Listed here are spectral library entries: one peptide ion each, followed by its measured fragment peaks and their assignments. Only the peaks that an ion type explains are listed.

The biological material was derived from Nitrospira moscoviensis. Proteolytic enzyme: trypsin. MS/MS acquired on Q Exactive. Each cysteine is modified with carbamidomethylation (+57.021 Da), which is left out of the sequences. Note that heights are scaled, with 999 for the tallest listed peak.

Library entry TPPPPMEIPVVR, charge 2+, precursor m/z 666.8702
m/z: 158.092 Int.: 229 [y1-NH3]
m/z: 171.112 Int.: 999 [a2]
m/z: 175.118 Int.: 800 [y1]
m/z: 199.107 Int.: 961 [b2]
m/z: 296.161 Int.: 194 [b3]
m/z: 470.300 Int.: 135 [y4]
m/z: 470.763 Int.: 179 [y8 2+]
m/z: 519.292 Int.: 990 [y9 2+]
m/z: 567.813 Int.: 315 [y10 2+]
m/z: 621.313 Int.: 133 [b6]
m/z: 940.528 Int.: 572 [y8]
m/z: 1037.561 Int.: 297 [y9]
m/z: 1134.620 Int.: 638 [y10]
Certainty: 99%

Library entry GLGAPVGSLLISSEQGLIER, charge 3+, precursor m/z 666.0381
m/z: 143.117 Int.: 770 [a2]
m/z: 158.091 Int.: 105 [y1-NH3]
m/z: 169.096 Int.: 175 [int. AP]
m/z: 169.133 Int.: 592 [int. PV-CO]
m/z: 171.112 Int.: 575 [b2]
m/z: 173.128 Int.: 167 [int. SL-CO]
m/z: 175.118 Int.: 671 [y1]
m/z: 183.111 Int.: 122 [int. SL-H2O]
m/z: 197.127 Int.: 505 [int. PV]
m/z: 201.122 Int.: 329 [int. SL]
m/z: 228.133 Int.: 973 [b3]
m/z: 243.133 Int.: 104 [int. IE]
m/z: 254.148 Int.: 338 [int. PVG]
m/z: 271.175 Int.: 436 [a4]
m/z: 299.171 Int.: 287 [b4]
m/z: 304.160 Int.: 304 [y2]
m/z: 341.180 Int.: 227 [int. PVGS]
m/z: 349.200 Int.: 132 [y6-H2O 2+]
m/z: 417.244 Int.: 341 [y3]
m/z: 454.265 Int.: 176 [int. PVGSL]
m/z: 530.328 Int.: 144 [y4]
m/z: 567.347 Int.: 270 [int. PVGSLL]
m/z: 587.350 Int.: 790 [y5]
m/z: 698.387 Int.: 223 [y6-NH3]
m/z: 715.407 Int.: 583 [y6]
m/z: 752.426 Int.: 144 [b9]
m/z: 844.449 Int.: 275 [y7]
m/z: 847.504 Int.: 156 [b10-H2O]
m/z: 865.511 Int.: 148 [b10]
m/z: 931.479 Int.: 360 [y8]
m/z: 1018.510 Int.: 999 [y9]
m/z: 1131.598 Int.: 386 [y10]
m/z: 1244.680 Int.: 172 [y11]
Certainty: 99%

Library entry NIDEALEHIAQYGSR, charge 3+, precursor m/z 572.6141
m/z: 136.075 Int.: 413 [Y immonium]
m/z: 157.107 Int.: 130 [y1-H2O]
m/z: 158.091 Int.: 133 [y1-NH3]
m/z: 175.118 Int.: 436 [y1]
m/z: 200.138 Int.: 999 [a2]
m/z: 228.132 Int.: 135 [b2]
m/z: 316.113 Int.: 259 [int. DEA]
m/z: 322.188 Int.: 89 [int. HIA]
m/z: 380.190 Int.: 107 [int. LEH]
m/z: 466.239 Int.: 148 [y8 2+]
m/z: 681.329 Int.: 614 [y6]
m/z: 744.857 Int.: 117 [y13 2+]
m/z: 745.362 Int.: 140 [y13 2+ 13C]
m/z: 794.415 Int.: 239 [y7]
m/z: 931.471 Int.: 209 [y8]
m/z: 1060.511 Int.: 164 [y9]
Certainty: 99%